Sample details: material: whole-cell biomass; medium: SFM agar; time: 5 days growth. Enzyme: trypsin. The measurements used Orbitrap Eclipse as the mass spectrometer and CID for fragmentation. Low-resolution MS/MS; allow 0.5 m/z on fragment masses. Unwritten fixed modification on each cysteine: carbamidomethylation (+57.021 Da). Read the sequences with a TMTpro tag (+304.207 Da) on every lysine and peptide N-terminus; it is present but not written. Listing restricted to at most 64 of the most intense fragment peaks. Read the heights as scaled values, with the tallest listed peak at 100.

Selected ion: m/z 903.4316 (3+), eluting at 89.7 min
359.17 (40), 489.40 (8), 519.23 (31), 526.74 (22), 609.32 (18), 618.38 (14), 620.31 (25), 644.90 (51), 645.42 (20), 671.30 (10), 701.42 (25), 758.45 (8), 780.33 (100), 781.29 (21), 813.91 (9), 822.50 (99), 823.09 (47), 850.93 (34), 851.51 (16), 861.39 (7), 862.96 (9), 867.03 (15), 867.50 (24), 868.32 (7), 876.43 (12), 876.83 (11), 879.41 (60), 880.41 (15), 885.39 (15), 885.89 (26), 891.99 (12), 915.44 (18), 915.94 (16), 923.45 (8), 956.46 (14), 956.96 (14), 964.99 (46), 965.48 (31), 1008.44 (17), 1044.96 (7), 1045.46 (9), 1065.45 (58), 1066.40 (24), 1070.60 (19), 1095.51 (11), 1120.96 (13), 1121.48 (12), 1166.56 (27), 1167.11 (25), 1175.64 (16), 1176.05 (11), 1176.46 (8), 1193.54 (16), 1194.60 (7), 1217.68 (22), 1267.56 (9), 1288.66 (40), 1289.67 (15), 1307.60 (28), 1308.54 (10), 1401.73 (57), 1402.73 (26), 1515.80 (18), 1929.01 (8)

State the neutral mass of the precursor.
2707.273 Da. Working: subtract the proton mass 1.00728 from the m/z, then multiply by 3.

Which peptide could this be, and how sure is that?
ALEGFTM[Oxidation]FALNQGEVCTCPSR, probability 99%

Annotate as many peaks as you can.
780.33: y6 | 822.50: b5 or b12^2 | 879.41: y7 | 1065.45: y9 | 1401.73: b10 | 644.90: b9^2 | 964.99: b15^2 | 359.17: y3 | 1288.66: b9 | 850.93: b13^2 | 519.23: y4 | 1307.60: y11 | 1166.56: b18-H2O^2 | 1402.73: b10 M+1 | 1167.11: y20^2 | 701.42: b10^2 | 620.31: y5 | 1066.40: y9 M+1 | 1217.68: b8 | 781.29: y6 M+1 | 1070.60: b7 | 915.44: b14^2 | 1515.80: b11 | 609.32: b8^2 | 1008.44: y8 | 1175.64: b18^2 | 1193.54: y10 | 1289.67: b9 M+1 | 880.41: y7 M+1 | 618.38: b3 | 956.46: b15-H2O^2 or b15-NH3^2 | 1095.51: b17^2 | 1308.54: y11 M+1 | 1267.56: b20^2 | 813.91: b12-H2O^2 or b12-NH3^2 | 489.40: b2 | 1929.01: b15 | 923.45: b6 | 758.45: b11^2 | 861.39: y7-H2O | 1194.60: y10 M+1 | 1044.96: b16^2

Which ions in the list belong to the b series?
b2, b3, b6, b7, b8, b9, b10, b11, b13, b14, b15, b16, b17, b18 and b20.

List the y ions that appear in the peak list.
y3, y4, y5, y6, y7, y8, y9, y10, y11 and y20.

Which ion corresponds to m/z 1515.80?
m/z 1515.80 represents b11, namely the first 11 residues (ALEGFTMFALN), charge 1+.

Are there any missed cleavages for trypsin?
None present.